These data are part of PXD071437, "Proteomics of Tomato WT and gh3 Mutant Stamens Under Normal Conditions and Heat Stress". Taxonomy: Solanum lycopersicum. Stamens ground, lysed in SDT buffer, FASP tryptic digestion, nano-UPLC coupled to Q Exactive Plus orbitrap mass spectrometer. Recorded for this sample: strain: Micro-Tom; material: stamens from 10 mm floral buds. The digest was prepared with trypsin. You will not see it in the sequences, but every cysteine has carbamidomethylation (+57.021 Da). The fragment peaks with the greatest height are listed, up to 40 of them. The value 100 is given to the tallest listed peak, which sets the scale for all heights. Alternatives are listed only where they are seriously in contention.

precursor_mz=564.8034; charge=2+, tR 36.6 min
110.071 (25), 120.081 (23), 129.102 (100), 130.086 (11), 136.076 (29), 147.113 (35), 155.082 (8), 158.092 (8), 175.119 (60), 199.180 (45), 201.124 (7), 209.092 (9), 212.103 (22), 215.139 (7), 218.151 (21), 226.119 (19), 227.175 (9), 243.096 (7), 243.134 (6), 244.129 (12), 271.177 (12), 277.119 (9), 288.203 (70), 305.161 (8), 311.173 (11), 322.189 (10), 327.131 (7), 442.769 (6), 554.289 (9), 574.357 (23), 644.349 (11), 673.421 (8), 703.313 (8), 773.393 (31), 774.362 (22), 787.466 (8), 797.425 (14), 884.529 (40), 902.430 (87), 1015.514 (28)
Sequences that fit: {"ILEENQNLR": 0.99}
PTMs: none
Elemental formula: C47H81N15O17
Theoretical neutral mass: 1127.5935 Da
Precursor mass error: -1.1 ppm
Intensity explained: 42%
Bond coverage: 6 of 8
From protein: Endoplasmic reticulum transmembrane protein (LOC101250189, A0A3Q7J1S0)
Protein positions: 192-200
Species: Solanum lycopersicum
Stretches of unproven order: N5-N7
Peak assignments: 902.430 [y7], 288.203 [y2], 175.119 [y1], 199.180 [a2], 773.393 [y6], 1015.514 [y8], 271.177 [y2-NH3], 644.349 [y5], 227.175 [b2], 158.092 [y1-NH3], 215.139 [internal LE-CO], 243.134 [internal LE]
Another precursor seems to contribute: KDPNVSGVLAK (2+, m/z 564.32): 147.113 [y1], 218.151 [y2], 244.129 [b2], 554.289 [b5], 574.357 [y6], 673.421 [y7], 787.466 [y8]